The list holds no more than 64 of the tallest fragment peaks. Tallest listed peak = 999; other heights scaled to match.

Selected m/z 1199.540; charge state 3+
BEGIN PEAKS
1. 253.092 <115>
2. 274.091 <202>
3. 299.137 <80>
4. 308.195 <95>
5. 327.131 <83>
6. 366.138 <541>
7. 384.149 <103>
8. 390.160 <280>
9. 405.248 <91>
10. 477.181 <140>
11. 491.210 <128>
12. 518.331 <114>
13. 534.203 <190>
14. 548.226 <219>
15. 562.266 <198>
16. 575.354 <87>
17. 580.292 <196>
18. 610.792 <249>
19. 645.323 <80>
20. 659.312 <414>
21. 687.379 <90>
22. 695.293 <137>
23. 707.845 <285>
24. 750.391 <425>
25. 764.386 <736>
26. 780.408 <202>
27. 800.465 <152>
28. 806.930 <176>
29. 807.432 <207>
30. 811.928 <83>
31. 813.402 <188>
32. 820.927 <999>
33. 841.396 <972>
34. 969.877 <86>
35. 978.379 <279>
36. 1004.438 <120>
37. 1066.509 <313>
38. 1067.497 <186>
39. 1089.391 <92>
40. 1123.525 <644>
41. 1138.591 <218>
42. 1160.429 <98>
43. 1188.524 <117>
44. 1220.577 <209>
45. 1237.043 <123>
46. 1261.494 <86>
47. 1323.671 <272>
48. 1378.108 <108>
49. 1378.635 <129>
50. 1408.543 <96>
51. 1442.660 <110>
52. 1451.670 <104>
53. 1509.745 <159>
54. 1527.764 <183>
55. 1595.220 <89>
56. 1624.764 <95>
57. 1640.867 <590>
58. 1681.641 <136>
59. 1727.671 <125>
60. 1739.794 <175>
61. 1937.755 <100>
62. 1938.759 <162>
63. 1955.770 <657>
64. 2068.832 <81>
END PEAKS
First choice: DHSHGPPLPQGPPPLLPM(ox)SC(cam)SSC(cam)QHATFGTNGAQ
Confidence: fairly high
Mods: oxidation on M18, carbamidomethylation on C20 and carbamidomethylation on C23; Chemical formula: C152H230N46O50S3; Calculated mass: 3595.6031 Da; Bond coverage: 11 of 33; Taxon: Homo sapiens; Order taken from the database: D1-H2, S3-H4, P6-L8, P9-Q10, P17-Q34
Peaks accounted for:
- 253.092: b2
- 477.181: b4
- 534.203: b5
- 841.396: b8
- 1066.509: b10
- 1123.525: b11
- 562.266: b11^2
- 1220.577: b12
- 610.792: b12^2
- 659.312: b13^2
- 707.845: b14^2
- 1527.764: b15
- 764.386: b15^2
- 820.927: b16^2
- 1938.759: y18-H2O
- 969.877: y18-H2O^2
- 1509.745: b15-H2O
- 811.928: b16-H2O^2
- 813.402: a8
- 308.195: internal-PPL
- 405.248: internal-PPLP
- 518.331: internal-PPPLL

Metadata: The biological material was derived from Homo sapiens. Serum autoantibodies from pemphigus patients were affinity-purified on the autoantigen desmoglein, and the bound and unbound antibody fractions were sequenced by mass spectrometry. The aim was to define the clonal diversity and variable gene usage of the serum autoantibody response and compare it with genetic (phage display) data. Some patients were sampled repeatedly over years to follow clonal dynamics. Experimental condition: material: serum antibodies; clinical group: pemphigus; extract: desmoglein affinity-purified (bound) fraction; method: LC-MS/MS, Q Exactive Plus. Fragmentation was done with HCD.